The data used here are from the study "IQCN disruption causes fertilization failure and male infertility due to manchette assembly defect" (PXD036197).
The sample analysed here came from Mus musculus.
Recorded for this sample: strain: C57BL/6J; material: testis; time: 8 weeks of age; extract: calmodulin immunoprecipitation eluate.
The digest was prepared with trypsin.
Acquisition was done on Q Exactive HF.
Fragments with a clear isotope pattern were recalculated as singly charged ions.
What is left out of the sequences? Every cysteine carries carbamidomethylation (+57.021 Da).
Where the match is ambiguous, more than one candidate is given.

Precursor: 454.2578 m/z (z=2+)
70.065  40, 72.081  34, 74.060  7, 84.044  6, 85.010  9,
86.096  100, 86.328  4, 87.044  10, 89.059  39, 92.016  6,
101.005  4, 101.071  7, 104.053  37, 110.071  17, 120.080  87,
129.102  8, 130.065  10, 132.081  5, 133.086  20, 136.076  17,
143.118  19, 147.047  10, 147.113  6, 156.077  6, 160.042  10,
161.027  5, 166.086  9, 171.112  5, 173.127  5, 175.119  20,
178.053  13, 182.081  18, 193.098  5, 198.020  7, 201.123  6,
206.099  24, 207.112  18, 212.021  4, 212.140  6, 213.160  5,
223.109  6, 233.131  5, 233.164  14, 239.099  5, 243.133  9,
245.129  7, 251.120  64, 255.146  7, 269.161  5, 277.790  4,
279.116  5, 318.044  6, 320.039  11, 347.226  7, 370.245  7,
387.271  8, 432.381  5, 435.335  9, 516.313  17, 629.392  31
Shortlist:
- MFLVLER - doubtful
- MFIELVR - doubtful
Observed mass: 906.501 Da
Identified fragments (top candidate): 72.081 = imm(V); 84.044 = imm(E-18); 86.096 = imm(L/I); 104.053 = imm(M); 120.080 = imm(F); 175.119 = y1; 213.160 = int. LV; 243.133 = int. LE; 251.120 = a2; 279.116 = b2; 516.313 = y4; 629.392 = y5